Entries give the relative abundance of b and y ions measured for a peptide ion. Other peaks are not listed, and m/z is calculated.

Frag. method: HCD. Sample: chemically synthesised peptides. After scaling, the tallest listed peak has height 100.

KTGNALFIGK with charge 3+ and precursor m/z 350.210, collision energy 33
147.113 49 y1
159.113 1 y3++
204.134 100 y2
230.150 3 b2
287.171 5 b3
317.218 32 y3
401.214 11 b4
464.287 33 y4
472.251 35 b5
585.336 5 b6

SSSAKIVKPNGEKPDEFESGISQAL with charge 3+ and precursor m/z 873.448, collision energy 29
132.102 38 y1
203.139 48 y2
418.230 21 y4
574.320 61 b6
663.872 29 b13++
673.388 76 b7
801.483 46 b8
834.434 39 b16++
972.489 56 b18++
1044.516 100 b20++
1101.058 78 b21++
1144.574 52 b22++
1208.603 28 b23++

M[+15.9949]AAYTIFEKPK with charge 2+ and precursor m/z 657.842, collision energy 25
147.113 3 y1
219.080 100 b2
244.166 43 y2
290.117 78 b3
372.261 22 y3
431.755 2 y7++
453.180 18 b4
501.303 11 y4
513.287 4 y8++
548.805 17 y9++
554.228 9 b5
584.324 5 y10++
648.372 44 y5
667.312 7 b6
761.456 29 y6
814.380 3 b7
862.503 62 y7
943.423 5 b8
1025.567 82 y8
1071.518 5 b9
1096.604 53 y9
1167.641 10 y10